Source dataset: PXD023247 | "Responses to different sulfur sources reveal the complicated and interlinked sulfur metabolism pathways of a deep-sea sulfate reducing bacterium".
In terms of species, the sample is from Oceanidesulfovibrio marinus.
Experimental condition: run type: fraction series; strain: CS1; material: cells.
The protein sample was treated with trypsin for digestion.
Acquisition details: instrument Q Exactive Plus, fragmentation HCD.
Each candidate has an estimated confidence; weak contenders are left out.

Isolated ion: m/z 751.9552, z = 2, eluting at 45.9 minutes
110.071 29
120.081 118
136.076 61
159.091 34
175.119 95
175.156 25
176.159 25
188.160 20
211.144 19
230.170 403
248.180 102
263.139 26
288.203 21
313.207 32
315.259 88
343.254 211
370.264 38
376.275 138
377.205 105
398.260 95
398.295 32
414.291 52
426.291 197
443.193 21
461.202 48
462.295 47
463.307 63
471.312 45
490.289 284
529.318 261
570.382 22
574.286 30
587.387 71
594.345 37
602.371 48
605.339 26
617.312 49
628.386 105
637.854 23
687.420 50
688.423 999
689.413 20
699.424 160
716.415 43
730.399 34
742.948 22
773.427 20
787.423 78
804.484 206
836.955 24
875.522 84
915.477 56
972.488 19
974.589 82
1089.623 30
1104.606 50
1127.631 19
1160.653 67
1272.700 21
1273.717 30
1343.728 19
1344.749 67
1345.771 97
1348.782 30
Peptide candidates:
1) [TMT6plex]-IADVAPLMSK[TMT6plex] (confidence 99%)
Modifications: a TMT 6/10/11-plex tag on the N-terminus and a TMT 6/10/11-plex tag on K10; Elemental formula: C62[13C]8H121N13[15N]2O18S; Monoisotopic mass: 1501.8944 Da; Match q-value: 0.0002; Residues the ladder does not order: P6-L7
Fragment assignments:
376.275  y1
463.307  y2
594.345  y3
804.484  y5
875.522  y6
974.589  y7
1089.623  y8
1160.653  y9
343.254  b1
414.291  b2
529.318  b3
628.386  b4
699.424  b5
1127.631  b9
315.259  a1
742.948  precursor-H2O(2+)
230.170  cleaved tag